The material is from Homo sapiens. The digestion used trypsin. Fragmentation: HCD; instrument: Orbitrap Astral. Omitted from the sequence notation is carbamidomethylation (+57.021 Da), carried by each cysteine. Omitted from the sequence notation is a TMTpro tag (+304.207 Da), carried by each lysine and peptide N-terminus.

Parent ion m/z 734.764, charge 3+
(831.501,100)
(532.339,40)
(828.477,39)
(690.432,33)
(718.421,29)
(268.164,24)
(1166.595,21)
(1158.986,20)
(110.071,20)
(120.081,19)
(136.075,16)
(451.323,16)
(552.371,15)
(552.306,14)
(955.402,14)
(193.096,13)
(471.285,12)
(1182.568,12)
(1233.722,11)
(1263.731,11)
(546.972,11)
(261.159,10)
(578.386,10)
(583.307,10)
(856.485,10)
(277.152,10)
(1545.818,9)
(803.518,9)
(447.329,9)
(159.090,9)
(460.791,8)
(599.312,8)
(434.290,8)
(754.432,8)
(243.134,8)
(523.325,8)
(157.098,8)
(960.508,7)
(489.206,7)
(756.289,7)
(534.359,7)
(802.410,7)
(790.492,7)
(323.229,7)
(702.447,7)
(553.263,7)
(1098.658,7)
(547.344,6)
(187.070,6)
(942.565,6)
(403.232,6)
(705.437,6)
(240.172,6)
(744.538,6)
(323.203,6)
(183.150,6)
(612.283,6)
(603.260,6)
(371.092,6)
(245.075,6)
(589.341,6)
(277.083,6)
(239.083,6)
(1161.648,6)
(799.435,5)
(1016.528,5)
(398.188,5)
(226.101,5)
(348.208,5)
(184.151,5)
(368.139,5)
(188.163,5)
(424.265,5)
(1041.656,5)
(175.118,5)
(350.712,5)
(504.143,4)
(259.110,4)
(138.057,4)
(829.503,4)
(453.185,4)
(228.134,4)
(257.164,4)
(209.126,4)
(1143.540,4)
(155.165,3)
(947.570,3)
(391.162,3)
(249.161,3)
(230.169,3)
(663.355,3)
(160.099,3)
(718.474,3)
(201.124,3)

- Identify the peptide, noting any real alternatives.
  LNWIPLGYIFETK
Est. probability: 99%
Alternatives: none in contention

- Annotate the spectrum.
    451.323 y(1)
  552.371 y(2)
  828.477 y(4)
  471.285 y(5)^2+
  1161.648 y(7)
  532.339 b(2)
  718.421 b(3)
  831.501 b(4)
  1041.656 b(6)
  1098.658 b(7)
  434.290 y(1)-NH3
  534.359 y(2)-H2O
  690.432 a(3)
  268.164 int PLG
  553.263 int YIFE
  120.081 imm F
  136.075 imm Y
  159.090 imm W

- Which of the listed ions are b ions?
  b2, b3, b4, b6 and b7.

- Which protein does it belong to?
  Exportin-1 (XPO1, O14980), residues 233 to 245.

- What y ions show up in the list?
  y1, y2, y4, y5 and y7.

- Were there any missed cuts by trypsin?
  Missed cleavages: none.